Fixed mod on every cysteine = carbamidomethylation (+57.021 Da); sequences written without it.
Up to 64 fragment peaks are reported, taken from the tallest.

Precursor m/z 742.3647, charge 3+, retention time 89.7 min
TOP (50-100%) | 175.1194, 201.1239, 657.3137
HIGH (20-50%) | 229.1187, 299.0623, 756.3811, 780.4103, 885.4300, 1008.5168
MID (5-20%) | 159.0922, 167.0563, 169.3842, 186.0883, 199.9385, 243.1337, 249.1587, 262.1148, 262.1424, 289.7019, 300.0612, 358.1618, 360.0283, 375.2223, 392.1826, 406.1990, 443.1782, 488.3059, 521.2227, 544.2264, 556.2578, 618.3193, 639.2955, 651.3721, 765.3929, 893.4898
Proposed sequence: TPTDELVEFNADIEYILDK (high)
PTMs: none; Elemental formula: C100H153N21O36; Theoretical neutral mass: 2224.0787 Da; Error: -2.9 ppm; Bond coverage: 11 of 18; Precursor neutral mass: 2224.072 Da
What each peak is:
657.3137  b6
780.4103  y6
885.4300  b8
1008.5168  y8
756.3811  b7
443.1782  int PTDE
358.1618  int DEL
406.1990  int IEY
375.2223  y3
262.1424  y2
488.3059  y4
893.4898  y7
639.2955  b6-H2O
521.2227  int DIEY
651.3721  y5
556.2578  int PTDEL
544.2264  b5

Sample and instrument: Derived from Dreissena polymorpha. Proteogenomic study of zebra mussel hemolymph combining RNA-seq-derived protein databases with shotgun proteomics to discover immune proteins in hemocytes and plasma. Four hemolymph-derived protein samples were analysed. Digestion enzyme: trypsin. Instrument of acquisition: Q Exactive.